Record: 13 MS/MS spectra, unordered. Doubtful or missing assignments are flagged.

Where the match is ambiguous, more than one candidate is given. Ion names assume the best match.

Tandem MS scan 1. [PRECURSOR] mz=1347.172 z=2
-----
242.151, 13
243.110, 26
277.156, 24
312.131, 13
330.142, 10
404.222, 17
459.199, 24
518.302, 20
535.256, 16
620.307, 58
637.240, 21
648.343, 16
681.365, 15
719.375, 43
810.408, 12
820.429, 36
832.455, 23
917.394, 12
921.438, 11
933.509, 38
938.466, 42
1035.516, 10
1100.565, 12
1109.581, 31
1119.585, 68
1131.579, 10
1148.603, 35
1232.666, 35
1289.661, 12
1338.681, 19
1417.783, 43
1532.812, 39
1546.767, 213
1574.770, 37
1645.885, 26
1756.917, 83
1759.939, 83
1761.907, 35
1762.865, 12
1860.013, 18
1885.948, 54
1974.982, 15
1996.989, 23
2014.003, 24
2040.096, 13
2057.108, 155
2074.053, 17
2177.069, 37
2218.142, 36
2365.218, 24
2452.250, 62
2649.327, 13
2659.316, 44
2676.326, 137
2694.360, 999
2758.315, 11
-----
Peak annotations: 404.22 y3; 620.31 y5; 719.38 y6; 832.46 y7; 933.51 y8; 1119.59 y9; 1232.67 y10; 1417.78 y11; 1532.81 y12; 1645.89 y13; 1759.94 y14; 2057.11 y17; 243.11 b2; 330.14 b3; 637.24 b5; 1574.77 b13; 1974.98 b16; 2074.05 b17; 2040.10 y17-NH3; 1100.57 y18-NH3++; 312.13 b3-H2O; 459.20 b4-H2O; 1546.77 a13
Peptide: NQSFC[Carbamidomethyl]PTVNLDK[Carbamidomethyl]LWTLVSEQTR (moderate)

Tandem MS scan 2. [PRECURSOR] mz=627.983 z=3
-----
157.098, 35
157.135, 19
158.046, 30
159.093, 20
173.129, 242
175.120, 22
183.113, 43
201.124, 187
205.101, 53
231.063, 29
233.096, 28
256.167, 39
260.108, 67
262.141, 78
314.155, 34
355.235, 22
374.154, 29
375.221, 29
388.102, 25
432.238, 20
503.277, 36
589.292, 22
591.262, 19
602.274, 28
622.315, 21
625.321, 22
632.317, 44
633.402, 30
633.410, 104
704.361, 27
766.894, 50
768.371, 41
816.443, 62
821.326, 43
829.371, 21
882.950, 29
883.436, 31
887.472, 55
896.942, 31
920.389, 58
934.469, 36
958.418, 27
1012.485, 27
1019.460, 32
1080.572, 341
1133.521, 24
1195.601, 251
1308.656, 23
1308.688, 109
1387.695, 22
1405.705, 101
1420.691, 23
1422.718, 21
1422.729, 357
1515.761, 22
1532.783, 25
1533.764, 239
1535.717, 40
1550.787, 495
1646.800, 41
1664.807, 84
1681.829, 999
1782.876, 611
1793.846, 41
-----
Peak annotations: 262.14 y2; 375.22 y3; 625.32 y5; 1080.57 y9; 1195.60 y10; 1308.69 y11; 1422.72 y12; 1550.79 y13; 1681.83 y14; 1782.88 y15; 201.12 b2; 589.29 y10-H2O++; 1405.71 y12-NH3; 1532.78 y13-H2O; 1533.76 y13-NH3; 766.89 y13-H2O++; 1664.81 y14-NH3; 883.44 y15-NH3++; 183.11 b2-H2O; 314.16 b3-H2O; 173.13 a2; 622.32 parent-NH3+++; 205.10 internal TM-CO; 231.06 internal N[Deamidated]D; 233.10 internal TM; 260.11 internal MQ; 374.15 internal MQN
Peptide: VTMQNLN[Deamidated]DRLASYLDK (very high)
Calculated monoisotopic mass: 1880.9302 Da

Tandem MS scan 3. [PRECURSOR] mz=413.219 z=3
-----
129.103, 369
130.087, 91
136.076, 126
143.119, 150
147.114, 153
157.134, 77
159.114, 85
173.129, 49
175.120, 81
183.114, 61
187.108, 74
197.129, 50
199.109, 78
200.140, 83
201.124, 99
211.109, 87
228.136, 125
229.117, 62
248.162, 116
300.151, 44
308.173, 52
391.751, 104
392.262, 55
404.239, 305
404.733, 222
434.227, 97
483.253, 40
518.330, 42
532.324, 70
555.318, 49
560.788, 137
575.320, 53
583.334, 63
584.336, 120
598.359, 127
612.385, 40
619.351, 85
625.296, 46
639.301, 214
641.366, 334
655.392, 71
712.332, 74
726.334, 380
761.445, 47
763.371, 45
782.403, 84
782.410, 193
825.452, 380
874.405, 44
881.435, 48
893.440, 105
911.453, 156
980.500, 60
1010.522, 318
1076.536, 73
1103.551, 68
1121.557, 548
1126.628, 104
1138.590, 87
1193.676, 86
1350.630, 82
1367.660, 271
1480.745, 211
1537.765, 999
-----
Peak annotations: 147.11 y1; 248.16 y2; 434.23 y4; 619.35 y5; 782.40 y6; 911.45 y7; 1010.52 y8; 1138.59 y9; 228.14 b2; 129.10 y1-H2O; 130.09 y1-NH3; 893.44 y7-H2O; 1121.56 y9-NH3; 560.79 y9-H2O++; 211.11 b2-NH3; 200.14 a2; 136.08 Y immonium
Peptide: VQVEYK[Carbamidomethyl]GETK (moderate); or VQVEYKGE[Carbamidomethyl]TK (very low)
The doubt is over which residue is modified.

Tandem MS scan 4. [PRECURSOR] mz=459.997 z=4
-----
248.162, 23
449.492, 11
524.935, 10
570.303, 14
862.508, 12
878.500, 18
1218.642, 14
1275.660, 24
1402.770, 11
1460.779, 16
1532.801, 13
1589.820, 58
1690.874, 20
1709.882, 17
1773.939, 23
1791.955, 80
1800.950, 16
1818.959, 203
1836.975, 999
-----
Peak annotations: 248.16 y2; 878.50 b7; 1218.64 b10; 1275.66 b11; 1460.78 b12; 1589.82 b13; 1690.87 b14; 1836.98 parent
Peptide: RRPENPKPQDGK[Carbamidomethyl]ETK (very low)

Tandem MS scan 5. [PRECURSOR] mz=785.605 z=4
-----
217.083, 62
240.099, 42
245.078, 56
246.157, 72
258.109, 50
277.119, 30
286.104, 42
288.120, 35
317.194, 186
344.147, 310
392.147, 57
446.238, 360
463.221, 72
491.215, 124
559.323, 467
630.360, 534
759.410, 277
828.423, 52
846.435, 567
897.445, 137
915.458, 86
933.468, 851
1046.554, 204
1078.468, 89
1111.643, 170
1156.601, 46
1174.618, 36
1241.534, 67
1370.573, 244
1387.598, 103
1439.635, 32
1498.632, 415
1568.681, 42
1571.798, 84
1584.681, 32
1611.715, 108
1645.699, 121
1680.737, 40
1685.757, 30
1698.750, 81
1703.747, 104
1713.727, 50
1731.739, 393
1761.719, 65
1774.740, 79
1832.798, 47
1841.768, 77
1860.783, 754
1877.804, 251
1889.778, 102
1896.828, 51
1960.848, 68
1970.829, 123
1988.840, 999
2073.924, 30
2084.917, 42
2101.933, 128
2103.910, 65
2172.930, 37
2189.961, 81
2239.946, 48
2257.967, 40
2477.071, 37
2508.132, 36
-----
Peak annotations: 246.16 y2; 317.19 y3; 446.24 y4; 559.32 y5; 630.36 y6; 759.41 y7; 846.44 y8; 933.47 y9; 1046.55 y10; 1174.62 y11; 344.15 b3; 491.22 b4; 828.42 y8-H2O; 915.46 y9-H2O; 1156.60 y11-H2O; 463.22 a4; 217.08 internal SE; 240.10 internal EQ-H2O; 245.08 internal DE; 258.11 internal EQ; 277.12 internal EF; 288.12 internal SEA; 392.15 internal DEF
Peptide: VDEFPLC[Carbamidomethyl]GH[Carbamidomethyl]MVSDEYEQLSSEALEAAR (very low); or VDEFPLC[Carbamidomethyl]GHM[Carbamidomethyl]VSDEYEQLSSEALEAAR (very low); or VDEFPLC[Carbamidomethyl]GHMVSDEYE[Carbamidomethyl]QLSSEALEAAR (very low); or VDEFPLC[Carbamidomethyl]GHMVSDE[Carbamidomethyl]YEQLSSEALEAAR (very low)
The doubt is over which residue is modified.

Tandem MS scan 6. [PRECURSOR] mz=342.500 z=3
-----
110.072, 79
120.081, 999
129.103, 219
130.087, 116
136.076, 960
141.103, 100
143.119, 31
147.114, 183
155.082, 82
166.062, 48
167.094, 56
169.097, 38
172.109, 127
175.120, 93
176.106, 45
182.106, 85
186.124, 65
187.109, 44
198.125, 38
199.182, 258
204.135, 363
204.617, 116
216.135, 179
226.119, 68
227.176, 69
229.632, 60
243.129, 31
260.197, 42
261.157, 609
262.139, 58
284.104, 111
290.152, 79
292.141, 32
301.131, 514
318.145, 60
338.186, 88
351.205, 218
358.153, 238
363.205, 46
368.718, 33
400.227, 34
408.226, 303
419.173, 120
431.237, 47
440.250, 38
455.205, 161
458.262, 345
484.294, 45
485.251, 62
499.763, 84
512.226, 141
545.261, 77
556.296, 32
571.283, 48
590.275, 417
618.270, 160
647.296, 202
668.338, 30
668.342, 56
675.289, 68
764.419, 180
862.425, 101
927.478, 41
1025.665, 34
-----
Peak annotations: 147.11 y1; 204.14 y2; 351.21 y3; 176.11 y3++; 571.28 y5; 668.34 y6; 358.15 b2; 455.21 b3; 512.23 b4; 675.29 b5; 129.10 y1-H2O; 130.09 y1-NH3; 186.12 y2-H2O; 187.11 y2-NH3; 647.30 a5; 292.14 internal HPG; 318.15 internal PGY; 110.07 H immonium; 120.08 F immonium; 136.08 Y immonium
Peptide: [Carbamidomethyl]-YHPGYFGK (low); or YH[Carbamidomethyl]PGYFGK (very low)
The doubt is over which residue is modified.
Protein: Large ribosomal subunit protein uL15 (RPL27A, P46776)

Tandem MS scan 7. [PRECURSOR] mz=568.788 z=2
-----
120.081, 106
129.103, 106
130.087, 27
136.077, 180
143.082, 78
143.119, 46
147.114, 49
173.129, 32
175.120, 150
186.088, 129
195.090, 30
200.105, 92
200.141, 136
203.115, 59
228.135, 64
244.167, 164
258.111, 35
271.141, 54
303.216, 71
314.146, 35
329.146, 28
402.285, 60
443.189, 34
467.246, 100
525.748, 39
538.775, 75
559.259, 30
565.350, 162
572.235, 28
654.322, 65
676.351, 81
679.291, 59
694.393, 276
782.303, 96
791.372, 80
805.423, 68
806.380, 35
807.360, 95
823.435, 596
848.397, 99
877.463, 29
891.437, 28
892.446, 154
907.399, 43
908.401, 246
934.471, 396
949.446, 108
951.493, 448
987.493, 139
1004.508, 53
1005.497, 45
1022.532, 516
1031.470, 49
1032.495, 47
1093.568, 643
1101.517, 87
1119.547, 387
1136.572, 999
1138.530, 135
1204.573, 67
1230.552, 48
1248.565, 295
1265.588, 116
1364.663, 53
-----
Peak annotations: 175.12 y1; 303.22 y2; 402.29 y3; 565.35 y4; 694.39 y5; 823.44 y6; 951.49 y7; 1022.53 y8; 186.09 b2; 314.15 b3; 443.19 b4; 572.24 b5; 805.42 y6-H2O; 934.47 y7-NH3; 467.25 y7-H2O++; 1005.50 y8-NH3; 1136.57 parent; 329.15 internal AQE; 136.08 Y immonium
Peptide: [Carbamyl]-AAQEEYVKR (high)
Calculated monoisotopic mass: 1135.5622 Da
Protein: Fructose-bisphosphate aldolase A (ALDOA, P04075)

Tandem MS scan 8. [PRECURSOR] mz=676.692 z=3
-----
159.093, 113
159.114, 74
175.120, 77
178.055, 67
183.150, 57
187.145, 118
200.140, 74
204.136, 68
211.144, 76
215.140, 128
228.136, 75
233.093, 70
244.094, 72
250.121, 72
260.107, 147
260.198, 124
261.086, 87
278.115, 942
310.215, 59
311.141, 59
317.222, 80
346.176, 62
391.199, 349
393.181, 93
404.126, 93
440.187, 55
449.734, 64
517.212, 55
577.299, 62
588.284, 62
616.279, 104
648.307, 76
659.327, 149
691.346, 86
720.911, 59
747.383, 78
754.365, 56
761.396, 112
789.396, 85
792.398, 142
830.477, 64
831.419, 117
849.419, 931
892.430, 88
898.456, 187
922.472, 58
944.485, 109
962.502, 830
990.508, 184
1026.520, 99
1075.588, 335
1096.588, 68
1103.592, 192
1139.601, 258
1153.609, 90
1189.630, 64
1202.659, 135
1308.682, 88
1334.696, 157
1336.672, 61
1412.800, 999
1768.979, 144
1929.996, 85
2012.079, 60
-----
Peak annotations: -
Peptide: unidentified

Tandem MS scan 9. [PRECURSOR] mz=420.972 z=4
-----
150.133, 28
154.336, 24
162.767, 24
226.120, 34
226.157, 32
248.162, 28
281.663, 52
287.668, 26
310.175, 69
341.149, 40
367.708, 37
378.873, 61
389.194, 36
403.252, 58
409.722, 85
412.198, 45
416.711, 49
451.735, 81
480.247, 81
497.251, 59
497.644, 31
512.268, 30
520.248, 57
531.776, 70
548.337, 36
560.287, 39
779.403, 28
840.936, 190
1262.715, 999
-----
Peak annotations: 248.16 y2; 281.66 y4++; 310.18 y5++; 480.25 y8++; 497.25 b4; 531.78 b9++; 560.29 b10++; 512.27 b13+++; 416.71 parent-NH3++++
Peptide: RPENPKPQDGK[Carbamidomethyl]ETK (very low); or RPENPKPQDGKE[Carbamidomethyl]TK (very low)
The doubt is over which residue is modified.

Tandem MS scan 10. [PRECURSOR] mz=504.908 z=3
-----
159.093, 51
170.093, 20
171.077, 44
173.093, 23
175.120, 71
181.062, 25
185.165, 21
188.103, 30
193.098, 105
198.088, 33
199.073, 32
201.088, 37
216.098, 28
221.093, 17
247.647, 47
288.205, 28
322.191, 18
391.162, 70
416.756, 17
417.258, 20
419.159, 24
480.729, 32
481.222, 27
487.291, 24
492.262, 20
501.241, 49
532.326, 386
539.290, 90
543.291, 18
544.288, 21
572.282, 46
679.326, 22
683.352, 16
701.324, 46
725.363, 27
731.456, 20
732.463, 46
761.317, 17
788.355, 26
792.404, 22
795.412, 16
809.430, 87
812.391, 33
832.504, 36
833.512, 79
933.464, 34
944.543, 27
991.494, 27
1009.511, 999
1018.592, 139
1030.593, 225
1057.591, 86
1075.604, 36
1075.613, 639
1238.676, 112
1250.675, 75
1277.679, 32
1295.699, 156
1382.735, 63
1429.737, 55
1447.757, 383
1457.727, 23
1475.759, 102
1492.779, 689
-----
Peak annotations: 539.29 y4; 725.36 y5; 812.39 y6; 501.24 b4; 572.28 b5; 701.32 b6; 788.36 b7; 544.29 a5; 159.09 W immonium
Peptide: [Carbamidomethyl]-SRAEAESWYQTK (very low); or SRAE[Carbamidomethyl]AESWYQTK (very low)
The doubt is over which residue is modified.

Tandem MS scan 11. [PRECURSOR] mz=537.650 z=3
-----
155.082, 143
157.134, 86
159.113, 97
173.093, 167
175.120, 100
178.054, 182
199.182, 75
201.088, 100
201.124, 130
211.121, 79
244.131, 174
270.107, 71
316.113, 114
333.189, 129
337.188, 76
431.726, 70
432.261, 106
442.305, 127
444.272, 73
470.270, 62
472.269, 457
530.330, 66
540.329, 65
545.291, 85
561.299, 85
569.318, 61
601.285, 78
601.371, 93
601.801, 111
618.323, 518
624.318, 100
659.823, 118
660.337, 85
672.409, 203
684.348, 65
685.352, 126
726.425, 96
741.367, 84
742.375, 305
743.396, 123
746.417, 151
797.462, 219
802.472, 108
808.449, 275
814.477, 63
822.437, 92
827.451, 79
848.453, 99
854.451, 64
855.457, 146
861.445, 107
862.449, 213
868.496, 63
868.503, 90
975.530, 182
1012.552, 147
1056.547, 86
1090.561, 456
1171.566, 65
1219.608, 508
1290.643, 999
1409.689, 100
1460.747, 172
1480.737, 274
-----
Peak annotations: 530.33 y5; 601.37 y6; 672.41 y7; 814.48 y9; 726.43 b6; 797.46 b7; 868.50 b8; 470.27 b9++; 201.12 y2-NH3; 868.50 y10-NH3
Peptide: LRVDK[Carbamyl]AAAAAAALQAK (very low)

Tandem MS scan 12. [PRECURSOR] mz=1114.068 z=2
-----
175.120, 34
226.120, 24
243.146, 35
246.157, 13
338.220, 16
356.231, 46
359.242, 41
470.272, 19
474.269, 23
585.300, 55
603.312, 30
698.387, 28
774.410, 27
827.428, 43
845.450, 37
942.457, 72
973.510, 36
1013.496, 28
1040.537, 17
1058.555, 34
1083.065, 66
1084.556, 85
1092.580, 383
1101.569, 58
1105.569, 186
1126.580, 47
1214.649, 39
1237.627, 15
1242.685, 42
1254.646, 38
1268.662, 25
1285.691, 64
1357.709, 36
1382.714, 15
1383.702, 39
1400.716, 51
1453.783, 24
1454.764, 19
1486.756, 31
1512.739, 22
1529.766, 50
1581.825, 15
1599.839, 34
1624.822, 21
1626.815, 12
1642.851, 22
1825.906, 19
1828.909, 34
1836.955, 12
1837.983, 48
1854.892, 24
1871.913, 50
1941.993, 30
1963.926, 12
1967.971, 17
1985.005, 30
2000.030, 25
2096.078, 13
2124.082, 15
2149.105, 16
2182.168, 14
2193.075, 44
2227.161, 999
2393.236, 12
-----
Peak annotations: 175.12 y1; 246.16 y2; 359.24 y3; 474.27 y4; 603.31 y5; 774.41 y6; 845.45 y7; 973.51 y8; 1101.57 y9; 1214.65 y10; 1285.69 y11; 1400.72 y12; 1529.77 y13; 1642.85 y14; 1871.91 y16; 1985.01 y17; 243.15 b2; 356.23 b3; 470.27 b4; 585.30 b5; 698.39 b6; 827.43 b7; 942.46 b8; 1013.50 b9; 1126.58 b10; 1254.65 b11; 1624.82 b14; 1268.66 y11-NH3; 1383.70 y12-NH3; 1512.74 y13-NH3; 1854.89 y16-NH3; 1967.97 y17-NH3; 2096.08 y18-NH3; 226.12 b2-NH3; 338.22 b3-H2O; 1105.57 parent-NH3++
Peptide: NKLNDLEDALQQAK[Carbamyl]EDLAR (high)
Calculated monoisotopic mass: 2226.1240 Da
Protein: Keratin, type II cytoskeletal 1 (KRT1, P04264)

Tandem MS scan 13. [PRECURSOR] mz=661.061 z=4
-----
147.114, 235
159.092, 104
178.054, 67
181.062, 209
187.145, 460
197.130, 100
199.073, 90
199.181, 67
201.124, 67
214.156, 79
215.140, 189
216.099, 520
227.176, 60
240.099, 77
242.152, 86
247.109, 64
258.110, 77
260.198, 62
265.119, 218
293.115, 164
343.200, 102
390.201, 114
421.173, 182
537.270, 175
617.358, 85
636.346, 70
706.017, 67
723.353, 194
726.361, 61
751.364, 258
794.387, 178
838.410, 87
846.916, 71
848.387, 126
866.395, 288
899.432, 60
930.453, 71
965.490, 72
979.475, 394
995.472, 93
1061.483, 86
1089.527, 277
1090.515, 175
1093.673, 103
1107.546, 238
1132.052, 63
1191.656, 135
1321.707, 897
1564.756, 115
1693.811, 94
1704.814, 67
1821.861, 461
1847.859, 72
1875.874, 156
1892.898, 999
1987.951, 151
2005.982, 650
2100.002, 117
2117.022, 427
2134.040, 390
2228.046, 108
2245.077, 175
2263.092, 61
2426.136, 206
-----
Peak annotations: 147.11 y1; 390.20 y3; 537.27 y4; 723.35 y5; 794.39 y6; 1564.76 y12; 846.92 y13++; 1821.86 y14; 1892.90 y15; 2005.98 y16; 2134.04 y17; 2263.09 y18; 1132.05 y18++; 2426.14 y19; 216.10 b2; 1847.86 b15; 1875.87 y15-NH3; 2117.02 y17-NH3; 2245.08 y18-H2O; 199.07 b2-NH3; 214.16 internal QL-CO; 240.10 internal EQ-H2O; 242.15 internal QL; 258.11 internal EQ; 265.12 internal YE-CO; 293.12 internal YE; 421.17 internal QYE; 159.09 W immonium
Peptide: SQYEQLAEQNRK[Carbamidomethyl]DAEAWFNEK (low); or SQYEQLAEQNRKDAE[Carbamidomethyl]AWFNEK (very low); or SQYEQLAEQNRKD[Carbamidomethyl]AEAWFNEK (very low)
The doubt is over which residue is modified.

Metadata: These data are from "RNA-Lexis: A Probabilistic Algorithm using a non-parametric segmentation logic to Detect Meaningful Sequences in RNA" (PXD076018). Organism of origin: Homo sapiens. Digest: trypsin. MS/MS acquired on Orbitrap Exploris 480. Fragments with a clear isotope pattern were recalculated as singly charged ions.